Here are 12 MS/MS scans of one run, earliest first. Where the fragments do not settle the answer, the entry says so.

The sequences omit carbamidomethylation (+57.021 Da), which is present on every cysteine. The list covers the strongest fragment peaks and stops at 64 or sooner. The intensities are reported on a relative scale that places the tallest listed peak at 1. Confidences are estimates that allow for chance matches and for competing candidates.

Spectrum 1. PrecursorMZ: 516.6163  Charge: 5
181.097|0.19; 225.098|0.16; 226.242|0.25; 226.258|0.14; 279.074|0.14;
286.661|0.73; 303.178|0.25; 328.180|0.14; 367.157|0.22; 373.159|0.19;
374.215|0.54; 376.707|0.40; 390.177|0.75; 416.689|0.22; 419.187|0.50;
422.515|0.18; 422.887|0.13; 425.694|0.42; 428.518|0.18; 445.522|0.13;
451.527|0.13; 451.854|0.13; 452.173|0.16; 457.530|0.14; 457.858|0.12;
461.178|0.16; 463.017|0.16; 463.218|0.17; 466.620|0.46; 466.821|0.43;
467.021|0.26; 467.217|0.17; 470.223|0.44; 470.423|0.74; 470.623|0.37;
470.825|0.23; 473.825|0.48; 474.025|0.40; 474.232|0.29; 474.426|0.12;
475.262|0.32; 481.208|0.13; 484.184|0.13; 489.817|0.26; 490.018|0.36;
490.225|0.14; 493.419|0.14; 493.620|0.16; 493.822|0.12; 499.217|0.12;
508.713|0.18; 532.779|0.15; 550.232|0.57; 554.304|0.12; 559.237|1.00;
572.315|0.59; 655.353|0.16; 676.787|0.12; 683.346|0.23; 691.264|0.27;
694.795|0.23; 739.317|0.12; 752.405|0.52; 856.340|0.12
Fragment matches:
m/z 303.178: y3 +GAR
m/z 374.215: y4 +A
m/z 475.262: y5 +T
m/z 572.315: y6 +P
m/z 286.661: y6++
m/z 425.694: y8++ +PT[Phospho]
m/z 225.098: b2 +HS
m/z 499.217: b4 +HH
m/z 554.304: y6-H2O
m/z 655.353: y7-H3PO4
m/z 328.180: y7-H3PO4++
m/z 752.405: y8-H3PO4
m/z 376.707: y8-H3PO4++
m/z 416.689: y8-H2O++
m/z 467.217: y9-H2O++
m/z 481.208: b4-H2O
m/z 508.713: b9-H3PO4++
m/z 559.237: b10-H3PO4++
m/z 691.264: b12-H2O++
m/z 694.795: b13-H3PO4++
m/z 856.340: b16-H2O++
Top hit: HSHHHHS[Phospho]SSTPSSAATPT[Phospho]PTAGAR
Conf.: 35%
Next best: HSHHHHSS[Phospho]STPSSAATPT[Phospho]PTAGAR (confidence 20%); HSHHHHSSS[Phospho]TPSSAATPT[Phospho]PTAGAR (confidence 15%); HSHHHHSSST[Phospho]PSSAATPT[Phospho]PTAGAR (confidence 5%); something else (confidence 25%)
Positional isomers that this scan does not fully resolve.
Observed mass: 2578.045 Da

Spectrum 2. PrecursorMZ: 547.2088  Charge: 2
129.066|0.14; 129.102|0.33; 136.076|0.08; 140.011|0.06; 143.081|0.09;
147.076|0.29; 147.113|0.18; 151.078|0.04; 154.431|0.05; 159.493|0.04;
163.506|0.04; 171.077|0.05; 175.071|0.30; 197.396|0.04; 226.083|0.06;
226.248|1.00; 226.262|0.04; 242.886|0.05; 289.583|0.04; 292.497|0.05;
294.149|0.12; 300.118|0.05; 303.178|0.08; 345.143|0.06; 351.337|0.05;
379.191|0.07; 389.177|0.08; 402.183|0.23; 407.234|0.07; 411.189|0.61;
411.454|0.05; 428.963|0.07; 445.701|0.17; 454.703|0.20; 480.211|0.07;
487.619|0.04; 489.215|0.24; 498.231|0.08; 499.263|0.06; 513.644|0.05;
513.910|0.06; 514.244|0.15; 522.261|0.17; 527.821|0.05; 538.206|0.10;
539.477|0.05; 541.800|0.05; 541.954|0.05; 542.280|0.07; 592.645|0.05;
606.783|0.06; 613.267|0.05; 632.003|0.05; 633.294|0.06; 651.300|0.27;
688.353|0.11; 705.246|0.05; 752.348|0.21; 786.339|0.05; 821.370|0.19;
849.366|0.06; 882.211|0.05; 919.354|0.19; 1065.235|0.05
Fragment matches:
m/z 147.113: y1 +K
m/z 294.149: y2 +M[Oxidation]
m/z 407.234: y3 +L
m/z 522.261: y4 +D
m/z 651.300: y5 +E
m/z 752.348: y6 +T
m/z 919.354: y7 +S[Phospho]
m/z 175.071: b2 +SS
m/z 129.102: y1-H2O
m/z 633.294: y5-H2O
m/z 688.353: y6-CH4SO
m/z 821.370: y7-H3PO4
m/z 411.189: y7-H3PO4++
m/z 454.703: y8-H3PO4++
m/z 345.143: b4-H3PO4
m/z 147.076: a2
m/z 538.206: parent-H2O++
Top hit: SSS[Phospho]TEDLM[Oxidation]K
Conf.: 98%
Observed mass: 1092.403 Da

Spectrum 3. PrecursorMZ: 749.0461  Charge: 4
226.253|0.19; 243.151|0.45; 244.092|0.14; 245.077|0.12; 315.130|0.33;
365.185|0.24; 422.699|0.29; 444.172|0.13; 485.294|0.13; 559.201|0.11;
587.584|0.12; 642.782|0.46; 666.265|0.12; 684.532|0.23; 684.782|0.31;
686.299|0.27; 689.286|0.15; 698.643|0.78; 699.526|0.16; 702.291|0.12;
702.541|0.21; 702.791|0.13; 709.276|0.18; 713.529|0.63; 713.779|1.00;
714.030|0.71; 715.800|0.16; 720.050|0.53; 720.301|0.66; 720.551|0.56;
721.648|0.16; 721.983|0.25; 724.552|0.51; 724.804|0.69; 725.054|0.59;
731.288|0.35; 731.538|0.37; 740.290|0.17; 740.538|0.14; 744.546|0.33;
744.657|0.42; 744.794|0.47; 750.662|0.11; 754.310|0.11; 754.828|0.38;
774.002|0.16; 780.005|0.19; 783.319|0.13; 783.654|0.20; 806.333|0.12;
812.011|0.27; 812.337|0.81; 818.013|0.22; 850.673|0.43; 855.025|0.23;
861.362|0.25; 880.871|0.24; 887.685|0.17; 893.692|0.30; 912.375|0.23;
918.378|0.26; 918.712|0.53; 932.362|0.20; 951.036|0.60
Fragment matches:
m/z 485.294: y4
m/z 243.151: y4++
m/z 365.185: y6++ +ED
m/z 422.699: y7++ +D
m/z 642.782: y12++
m/z 686.299: y13++ +S
m/z 754.828: y14++ +H
m/z 812.337: y15++ +D
m/z 880.871: y16++ +H
m/z 587.584: y16+++
m/z 698.643: y19+++ +PHV
m/z 754.310: y20+++ +S[Phospho]
m/z 783.319: y21+++ +S
m/z 850.673: y23+++ +DS
m/z 893.692: y24+++ +E
m/z 951.036: y26+++ +GD
m/z 713.529: y26++++
m/z 731.288: y27++++ +A
m/z 315.130: b4
m/z 444.172: b5 +E
m/z 559.201: b6 +D
m/z 724.552: parent-H3PO4++++
m/z 744.546: parent-H2O++++
m/z 744.794: parent-NH3++++
m/z 244.092: int(AGD)
m/z 713.779: y26++++ M+1
m/z 714.030: y26++++ M+2
m/z 724.804: parent-H3PO4++++ M+1
m/z 725.054: parent-H3PO4++++ M+2
m/z 731.538: y27++++ M+1
m/z 783.654: y21+++ M+1
Top hit: AAGDEDSSS[Phospho]PHVHDHSPNGGDDEDGRPR
Conf.: 60%
Next best: AAGDEDS[Phospho]SSPHVHDHSPNGGDDEDGRPR (confidence 20%); AAGDEDSS[Phospho]SPHVHDHSPNGGDDEDGRPR (confidence 20%)
Positional isomers that this scan does not fully resolve.
Observed mass: 2992.155 Da

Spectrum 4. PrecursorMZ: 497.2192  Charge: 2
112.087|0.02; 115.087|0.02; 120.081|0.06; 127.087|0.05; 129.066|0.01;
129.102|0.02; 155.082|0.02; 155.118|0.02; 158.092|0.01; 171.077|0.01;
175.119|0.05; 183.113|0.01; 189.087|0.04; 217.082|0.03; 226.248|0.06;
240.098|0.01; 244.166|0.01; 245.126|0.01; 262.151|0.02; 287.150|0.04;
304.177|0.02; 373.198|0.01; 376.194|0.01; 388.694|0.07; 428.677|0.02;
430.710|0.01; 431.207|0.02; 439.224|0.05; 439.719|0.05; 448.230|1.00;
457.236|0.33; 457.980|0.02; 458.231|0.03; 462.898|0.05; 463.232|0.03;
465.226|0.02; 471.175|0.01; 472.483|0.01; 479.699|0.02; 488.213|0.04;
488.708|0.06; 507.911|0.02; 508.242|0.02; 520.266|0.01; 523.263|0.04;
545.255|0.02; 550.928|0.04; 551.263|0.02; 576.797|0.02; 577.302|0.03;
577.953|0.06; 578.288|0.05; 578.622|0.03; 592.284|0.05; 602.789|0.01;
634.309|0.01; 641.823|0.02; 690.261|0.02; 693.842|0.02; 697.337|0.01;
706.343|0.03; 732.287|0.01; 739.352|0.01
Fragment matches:
m/z 175.119: y1 +R
m/z 262.151: y2 +S
m/z 376.194: y3 +N
m/z 523.263: y4 +F
m/z 690.261: y5 +S[Phospho]
m/z 304.177: b2 +FR
m/z 471.175: b3 +S[Phospho]
m/z 732.287: b5 +FN
m/z 158.092: y1-NH3
m/z 245.126: y2-NH3
m/z 592.284: y5-H3PO4
m/z 287.150: b2-NH3
m/z 373.198: b3-H3PO4
m/z 520.266: b4-H3PO4
m/z 634.309: b5-H3PO4
m/z 448.230: parent-H3PO4++
m/z 488.213: parent-H2O++
m/z 488.708: parent-NH3++
m/z 112.087: imm R-NH3
m/z 120.081: imm F
Top hit: FRS[Phospho]FNSR
Conf.: 99%
Observed mass: 992.424 Da

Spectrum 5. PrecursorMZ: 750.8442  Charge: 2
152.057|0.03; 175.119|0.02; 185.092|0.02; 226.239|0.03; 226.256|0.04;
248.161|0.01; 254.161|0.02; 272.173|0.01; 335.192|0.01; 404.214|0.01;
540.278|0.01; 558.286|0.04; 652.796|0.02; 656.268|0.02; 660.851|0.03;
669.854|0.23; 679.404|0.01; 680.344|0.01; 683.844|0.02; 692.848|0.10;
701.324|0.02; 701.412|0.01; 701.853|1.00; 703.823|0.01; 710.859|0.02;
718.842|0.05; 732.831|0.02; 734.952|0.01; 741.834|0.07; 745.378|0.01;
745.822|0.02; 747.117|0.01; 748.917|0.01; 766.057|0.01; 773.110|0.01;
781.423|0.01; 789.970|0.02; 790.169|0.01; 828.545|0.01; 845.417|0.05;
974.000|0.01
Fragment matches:
m/z 248.161: y2 +TK
m/z 335.192: y3 +S
m/z 656.268: y6 +PGS[Phospho]
m/z 254.161: b2 +RP
m/z 845.417: b7
m/z 404.214: y4-H3PO4
m/z 558.286: y6-H3PO4
m/z 781.423: b7-CH4SO
m/z 701.853: parent-H3PO4++
m/z 718.842: parent-CH4SO++
m/z 741.834: parent-H2O++
Top hit: RPEIM[Oxidation]TTPGS[Phospho]STK
Conf.: 80%
Next best: RPEIM[Oxidation]TTPGSS[Phospho]TK (confidence 5%)
Positional isomers that this scan does not fully resolve.
Observed mass: 1499.674 Da

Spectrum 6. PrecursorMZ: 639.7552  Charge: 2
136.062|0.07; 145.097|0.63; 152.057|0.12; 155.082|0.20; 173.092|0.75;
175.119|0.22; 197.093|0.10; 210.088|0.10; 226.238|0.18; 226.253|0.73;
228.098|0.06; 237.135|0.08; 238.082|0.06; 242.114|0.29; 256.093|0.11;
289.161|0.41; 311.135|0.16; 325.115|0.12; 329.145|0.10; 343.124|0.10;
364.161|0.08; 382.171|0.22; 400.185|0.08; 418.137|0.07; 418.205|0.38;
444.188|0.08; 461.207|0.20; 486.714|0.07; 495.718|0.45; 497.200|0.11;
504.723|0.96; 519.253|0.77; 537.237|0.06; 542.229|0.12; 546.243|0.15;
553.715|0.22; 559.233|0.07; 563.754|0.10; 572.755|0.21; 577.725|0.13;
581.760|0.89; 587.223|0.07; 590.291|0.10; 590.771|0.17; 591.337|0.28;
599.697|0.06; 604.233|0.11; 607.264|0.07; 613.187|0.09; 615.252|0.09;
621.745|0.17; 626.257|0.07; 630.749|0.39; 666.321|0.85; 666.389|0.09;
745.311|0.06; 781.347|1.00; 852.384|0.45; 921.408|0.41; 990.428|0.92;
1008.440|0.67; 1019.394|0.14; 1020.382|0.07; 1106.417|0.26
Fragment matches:
m/z 175.119: y1 +R
m/z 289.161: y2 +N
m/z 418.205: y3 +E
m/z 519.253: y4 +T
m/z 666.321: y5 +F
m/z 781.347: y6 +D
m/z 852.384: y7 +A
m/z 1019.394: y8 +S[Phospho]
m/z 1106.417: y9 +S
m/z 553.715: y9++
m/z 604.233: y10++ +T
m/z 173.092: b2 +AT
m/z 613.187: b6
m/z 382.171: y6-H2O++
m/z 921.408: y8-H3PO4
m/z 461.207: y8-H3PO4++
m/z 1008.440: y9-H3PO4
m/z 504.723: y9-H3PO4++
m/z 155.082: b2-H2O
m/z 242.114: b3-H2O
m/z 329.145: b4-H3PO4
m/z 400.185: b5-H3PO4
m/z 145.097: a2
m/z 590.771: parent-H3PO4++
m/z 630.749: parent-H2O++
Top hit: ATSS[Phospho]ADFTENR
Conf.: 99%
Observed mass: 1277.496 Da

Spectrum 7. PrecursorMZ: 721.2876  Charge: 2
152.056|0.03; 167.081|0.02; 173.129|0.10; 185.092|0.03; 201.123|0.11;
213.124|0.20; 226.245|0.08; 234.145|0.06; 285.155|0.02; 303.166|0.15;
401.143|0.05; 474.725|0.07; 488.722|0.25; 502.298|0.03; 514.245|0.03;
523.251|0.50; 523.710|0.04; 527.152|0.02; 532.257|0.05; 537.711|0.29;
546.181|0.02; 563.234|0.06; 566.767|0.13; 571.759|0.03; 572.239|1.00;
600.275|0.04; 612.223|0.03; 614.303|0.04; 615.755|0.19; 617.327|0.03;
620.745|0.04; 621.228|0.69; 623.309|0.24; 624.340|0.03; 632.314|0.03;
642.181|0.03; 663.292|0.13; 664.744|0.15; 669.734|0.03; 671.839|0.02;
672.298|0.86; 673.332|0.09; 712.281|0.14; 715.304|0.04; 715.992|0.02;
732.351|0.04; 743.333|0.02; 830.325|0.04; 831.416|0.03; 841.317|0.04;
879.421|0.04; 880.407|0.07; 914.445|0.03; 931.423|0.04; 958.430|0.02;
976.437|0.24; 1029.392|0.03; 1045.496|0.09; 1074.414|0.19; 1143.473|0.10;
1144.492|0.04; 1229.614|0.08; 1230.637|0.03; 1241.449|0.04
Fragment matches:
m/z 234.145: y2 +SK
m/z 401.143: y3 +S[Phospho]
m/z 600.275: y5 +AK
m/z 715.304: y6 +D
m/z 830.325: y7 +D
m/z 1241.449: y10 +PS[Phospho]F
m/z 621.228: y10++
m/z 664.744: y11++ +S
m/z 201.123: b2 +IS
m/z 303.166: y3-H3PO4
m/z 502.298: y5-H3PO4
m/z 617.327: y6-H3PO4
m/z 732.351: y7-H3PO4
m/z 879.421: y8-H3PO4
m/z 523.710: y9-H3PO4++
m/z 1143.473: y10-H3PO4
m/z 572.239: y10-H3PO4++
m/z 612.223: y10-H2O++
m/z 615.755: y11-H3PO4++
m/z 173.129: a2
m/z 672.298: parent-H3PO4++
m/z 712.281: parent-H2O++
m/z 167.081: int(SP-H2O)
m/z 185.092: int(SP)
m/z 527.152: int(PS[Phospho]FD)
m/z 642.181: int(PS[Phospho]FDD)
Top hit: ISPS[Phospho]FDDAKS[Phospho]SK
Conf.: 90%
Next best: ISPS[Phospho]FDDAKSS[Phospho]K (confidence 10%)
Positional isomers that this scan does not fully resolve.
Observed mass: 1440.561 Da

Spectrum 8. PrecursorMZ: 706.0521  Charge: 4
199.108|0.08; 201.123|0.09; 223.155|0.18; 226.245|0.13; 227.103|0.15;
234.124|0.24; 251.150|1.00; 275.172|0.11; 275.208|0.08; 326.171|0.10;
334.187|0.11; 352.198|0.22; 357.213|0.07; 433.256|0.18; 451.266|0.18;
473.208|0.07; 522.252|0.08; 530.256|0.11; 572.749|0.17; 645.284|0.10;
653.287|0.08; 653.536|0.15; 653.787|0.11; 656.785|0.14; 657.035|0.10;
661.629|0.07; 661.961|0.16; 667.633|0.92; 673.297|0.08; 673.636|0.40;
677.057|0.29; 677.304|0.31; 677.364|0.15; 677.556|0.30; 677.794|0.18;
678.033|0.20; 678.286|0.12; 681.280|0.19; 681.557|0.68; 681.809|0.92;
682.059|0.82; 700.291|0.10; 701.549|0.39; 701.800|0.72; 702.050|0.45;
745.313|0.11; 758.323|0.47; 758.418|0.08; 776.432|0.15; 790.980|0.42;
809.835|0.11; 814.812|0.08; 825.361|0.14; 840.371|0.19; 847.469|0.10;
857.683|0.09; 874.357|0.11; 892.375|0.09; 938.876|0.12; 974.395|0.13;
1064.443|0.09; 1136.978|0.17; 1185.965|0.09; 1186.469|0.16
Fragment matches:
m/z 275.172: y2 +KQ
m/z 1185.965: y20++
m/z 790.980: y20+++
m/z 857.683: y22+++ +TV
m/z 251.150: b2 +LH
m/z 352.198: b3 +T
m/z 451.266: b4 +V
m/z 677.364: b6 +PE
m/z 776.432: b7 +V
m/z 847.469: b8 +A
m/z 892.375: b23+++
m/z 530.256: y5-H3PO4
m/z 645.284: y6-H3PO4
m/z 473.208: y8-H3PO4++
m/z 745.313: y13-H3PO4++
m/z 809.835: y14-H3PO4++
m/z 874.357: y15-H3PO4++
m/z 938.876: y16-H3PO4++
m/z 974.395: y17-H3PO4++
m/z 1136.978: y20-H3PO4++
m/z 334.187: b3-H2O
m/z 433.256: b4-H2O
m/z 758.418: b7-H2O
m/z 223.155: a2
m/z 681.557: parent-H3PO4++++
m/z 701.549: parent-H2O++++
m/z 701.800: parent-NH3++++
m/z 199.108: int(PE-CO)
m/z 201.123: int(TV)
m/z 227.103: int(PE)
m/z 326.171: int(VPE)
m/z 681.809: parent-H3PO4++++ M+1
m/z 682.059: parent-H3PO4++++ M+2
m/z 702.050: parent-NH3++++ M+1
m/z 1186.469: y20++ M+1
Top hit: LHTVPEVAEEEGDKDEYHDAS[Phospho]DKQ
Conf.: 99%
Observed mass: 2820.179 Da

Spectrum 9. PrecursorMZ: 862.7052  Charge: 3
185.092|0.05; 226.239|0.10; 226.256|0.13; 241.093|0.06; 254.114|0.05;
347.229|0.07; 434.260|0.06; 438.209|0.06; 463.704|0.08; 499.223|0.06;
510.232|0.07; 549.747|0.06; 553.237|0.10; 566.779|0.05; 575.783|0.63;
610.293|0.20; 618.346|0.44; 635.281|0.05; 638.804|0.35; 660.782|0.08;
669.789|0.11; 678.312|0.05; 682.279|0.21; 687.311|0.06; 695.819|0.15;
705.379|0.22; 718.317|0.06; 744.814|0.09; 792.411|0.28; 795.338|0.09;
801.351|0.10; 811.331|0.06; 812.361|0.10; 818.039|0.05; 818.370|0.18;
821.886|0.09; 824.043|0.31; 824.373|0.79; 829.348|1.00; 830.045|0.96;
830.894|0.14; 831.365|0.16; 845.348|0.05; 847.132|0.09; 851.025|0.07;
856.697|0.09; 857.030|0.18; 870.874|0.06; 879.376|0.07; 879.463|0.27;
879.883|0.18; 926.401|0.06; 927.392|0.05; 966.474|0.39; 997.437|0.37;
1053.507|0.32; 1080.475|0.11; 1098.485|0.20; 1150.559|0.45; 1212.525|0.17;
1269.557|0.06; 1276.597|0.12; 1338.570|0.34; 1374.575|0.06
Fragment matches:
m/z 347.229: y3 +SIK
m/z 434.260: y4 +S
m/z 618.346: y6 +PS
m/z 705.379: y7 +S
m/z 792.411: y8 +S
m/z 966.474: y10 +SS
m/z 1053.507: y11 +S
m/z 1150.559: y12 +P
m/z 575.783: y12++
m/z 1374.575: y14 +GS[Phospho]
m/z 744.814: y15++ +N
m/z 795.338: y16++ +T
m/z 879.376: y18++ +PA
m/z 438.209: b5
m/z 553.237: b6 +D
m/z 682.279: b7 +E
m/z 829.348: b8 +F
m/z 926.401: b9 +P
m/z 463.704: b9++
m/z 997.437: b10 +A
m/z 499.223: b10++
m/z 1098.485: b11 +T
m/z 549.747: b11++
m/z 1212.525: b12 +N
m/z 1269.557: b13 +G
m/z 635.281: b13++
m/z 566.779: y12-H2O++
m/z 610.293: y13-H3PO4++
m/z 1276.597: y14-H3PO4
m/z 638.804: y14-H3PO4++
m/z 695.819: y15-H3PO4++
m/z 870.874: y18-NH3++
m/z 811.331: b8-H2O
m/z 1080.475: b11-H2O
m/z 1338.570: b14-H3PO4
m/z 669.789: b14-H3PO4++
m/z 718.317: b15-H3PO4++
m/z 801.351: a8
m/z 830.045: parent-H3PO4+++
m/z 856.697: parent-H2O+++
m/z 857.030: parent-NH3+++
m/z 185.092: int(PS)
Top hit: AGATHDEFPATNGS[Phospho]PSSSSSPSSSIK
Conf.: 99%
Observed mass: 2585.094 Da

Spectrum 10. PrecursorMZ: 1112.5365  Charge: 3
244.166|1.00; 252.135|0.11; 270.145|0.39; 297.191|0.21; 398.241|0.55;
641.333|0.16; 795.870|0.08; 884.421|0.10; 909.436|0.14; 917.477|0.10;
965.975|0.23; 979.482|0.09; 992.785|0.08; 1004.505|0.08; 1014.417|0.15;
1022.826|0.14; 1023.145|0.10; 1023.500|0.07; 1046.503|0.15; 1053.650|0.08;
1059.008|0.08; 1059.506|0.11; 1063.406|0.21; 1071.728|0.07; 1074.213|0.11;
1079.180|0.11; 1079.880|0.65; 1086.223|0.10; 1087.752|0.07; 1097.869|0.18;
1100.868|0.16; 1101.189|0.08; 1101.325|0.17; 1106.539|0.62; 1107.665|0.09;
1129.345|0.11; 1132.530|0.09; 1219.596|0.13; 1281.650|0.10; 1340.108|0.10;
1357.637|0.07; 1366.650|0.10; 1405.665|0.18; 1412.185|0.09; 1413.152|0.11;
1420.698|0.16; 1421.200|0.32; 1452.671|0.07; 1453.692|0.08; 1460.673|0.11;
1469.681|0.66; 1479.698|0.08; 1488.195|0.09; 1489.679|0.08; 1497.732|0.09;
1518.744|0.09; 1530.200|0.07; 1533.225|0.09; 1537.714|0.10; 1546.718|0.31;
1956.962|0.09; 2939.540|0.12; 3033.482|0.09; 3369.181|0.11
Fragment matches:
m/z 244.166: y2 +PK
m/z 917.477: y10
m/z 1004.505: y11 +S
m/z 1219.596: y13 +SQ
m/z 1405.665: y15 +GE
m/z 1518.744: y16 +L
m/z 1956.962: y20
m/z 1469.681: y29++
m/z 1022.826: y30+++ +K
m/z 1046.503: y31+++ +A
m/z 270.145: b3 +TPA
m/z 398.241: b4 +K
m/z 795.870: b15++
m/z 909.436: b17++ +NL
m/z 965.975: b18++ +L
m/z 1059.008: b20++ +GE
m/z 1366.650: b27++
m/z 1453.692: b29++ +SS
m/z 1546.718: b31++ +SV
m/z 1420.698: y29-H3PO4++
m/z 1460.673: y29-H2O++
m/z 252.135: b3-H2O
m/z 1281.650: b13-H3PO4
m/z 641.333: b13-H3PO4++
m/z 1357.637: b27-H2O++
m/z 1488.195: b30-H2O++
m/z 1497.732: b31-H3PO4++
m/z 1537.714: b31-H2O++
m/z 1079.880: parent-H3PO4+++
m/z 1106.539: parent-H2O+++
m/z 297.191: int(PAK)
m/z 1059.506: b20++ M+1
m/z 1421.200: y29-H3PO4++ M+1
Top hit: TPAKPQSSTGTRS[Phospho]PNNLLGESQSGNAASSSVPK
Conf.: 55%
Next best: TPAKPQS[Phospho]STGTRSPNNLLGESQSGNAASSSVPK (confidence 15%); TPAKPQSS[Phospho]TGTRSPNNLLGESQSGNAASSSVPK (confidence 10%); something else (confidence 20%)
Positional isomers that this scan does not fully resolve.
Observed mass: 3334.588 Da

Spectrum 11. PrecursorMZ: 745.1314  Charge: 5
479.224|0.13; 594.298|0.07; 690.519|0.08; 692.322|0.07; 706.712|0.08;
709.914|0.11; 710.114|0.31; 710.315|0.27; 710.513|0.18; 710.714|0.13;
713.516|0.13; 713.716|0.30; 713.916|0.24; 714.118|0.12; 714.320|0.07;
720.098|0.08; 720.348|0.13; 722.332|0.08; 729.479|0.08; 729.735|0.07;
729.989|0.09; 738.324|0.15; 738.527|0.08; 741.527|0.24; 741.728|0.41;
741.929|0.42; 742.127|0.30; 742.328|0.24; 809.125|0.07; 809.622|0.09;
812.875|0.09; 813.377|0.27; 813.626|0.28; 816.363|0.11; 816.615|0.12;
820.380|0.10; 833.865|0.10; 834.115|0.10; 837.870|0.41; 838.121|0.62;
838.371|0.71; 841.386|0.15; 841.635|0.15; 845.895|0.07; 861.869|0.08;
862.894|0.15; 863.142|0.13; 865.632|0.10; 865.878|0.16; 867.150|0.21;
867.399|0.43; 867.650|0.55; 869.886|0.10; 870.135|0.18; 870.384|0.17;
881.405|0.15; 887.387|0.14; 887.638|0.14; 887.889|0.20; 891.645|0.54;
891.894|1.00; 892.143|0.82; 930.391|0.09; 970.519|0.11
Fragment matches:
m/z 692.322: y6
m/z 820.380: y7 +Q
m/z 479.224: y8++ +H
m/z 861.869: y14++
m/z 930.391: y15++ +H
m/z 713.516: y30^5
m/z 812.875: y14-H3PO4++
m/z 881.405: y15-H3PO4++
m/z 741.527: parent-H2O^5
m/z 741.728: parent-NH3^5
m/z 713.716: y30^5 M+1
m/z 713.916: y30^5 M+2
m/z 714.118: y30^5 M+3
m/z 741.929: parent-NH3^5 M+1
m/z 742.127: parent-NH3^5 M+2
m/z 742.328: parent-NH3^5 M+3
Top hit: SASQSYNHSGQFNNNLIHSLS[Phospho]FNHHQSDVTDR
Conf.: 30%
Next best: SASQSYNHSGQFNNNLIHS[Phospho]LSFNHHQSDVTDR (confidence 25%); something else (confidence 45%)
Positional isomers that this scan does not fully resolve.
Observed mass: 3720.621 Da

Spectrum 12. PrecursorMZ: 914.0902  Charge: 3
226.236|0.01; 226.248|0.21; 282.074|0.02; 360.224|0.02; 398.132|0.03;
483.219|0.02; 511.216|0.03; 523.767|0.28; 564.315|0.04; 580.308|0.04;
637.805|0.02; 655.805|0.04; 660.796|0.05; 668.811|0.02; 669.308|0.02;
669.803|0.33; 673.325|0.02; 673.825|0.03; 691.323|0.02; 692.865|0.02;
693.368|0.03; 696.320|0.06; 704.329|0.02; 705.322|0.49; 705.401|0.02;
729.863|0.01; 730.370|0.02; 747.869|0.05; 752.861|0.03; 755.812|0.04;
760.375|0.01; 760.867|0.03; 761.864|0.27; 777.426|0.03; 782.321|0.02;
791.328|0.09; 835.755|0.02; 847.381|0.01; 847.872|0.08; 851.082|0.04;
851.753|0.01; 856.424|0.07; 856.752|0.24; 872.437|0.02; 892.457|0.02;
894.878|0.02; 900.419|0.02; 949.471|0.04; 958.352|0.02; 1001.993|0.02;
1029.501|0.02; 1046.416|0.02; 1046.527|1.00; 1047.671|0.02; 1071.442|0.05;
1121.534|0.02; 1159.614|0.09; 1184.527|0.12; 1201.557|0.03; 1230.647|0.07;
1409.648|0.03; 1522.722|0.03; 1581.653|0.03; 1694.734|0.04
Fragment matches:
m/z 1046.527: y9
m/z 523.767: y9++
m/z 1159.614: y10 +L
m/z 580.308: y10++
m/z 1029.501: y9-NH3
Top hit: FIQET[Phospho]DLS[Phospho]NLPYLQAVMKEGQR
Conf.: 55%
Next best: something else (confidence 45%)
Observed mass: 2739.249 Da

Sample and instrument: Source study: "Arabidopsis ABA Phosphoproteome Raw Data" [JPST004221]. The sample was sourced from Arabidopsis thaliana. The study tracks how the Arabidopsis phosphoproteome responds to abscisic acid over time in shoots and roots. Two-week-old wild-type Col-0 seedlings were treated with 50 µM ABA for 0, 15, 30 and 90 min, with three independent biological replicates per condition. Conditions of this sample: strain: Col-0; genotype: wild type; material: shoot; treatment: abscisic acid (ABA); dose: 50 µM; time: 90 min; extract: phosphopeptide enrichment (HAMMOC). Proteins were proteolysed with trypsin. For these measurements the instrument was Q Exactive and fragmentation was done by HCD.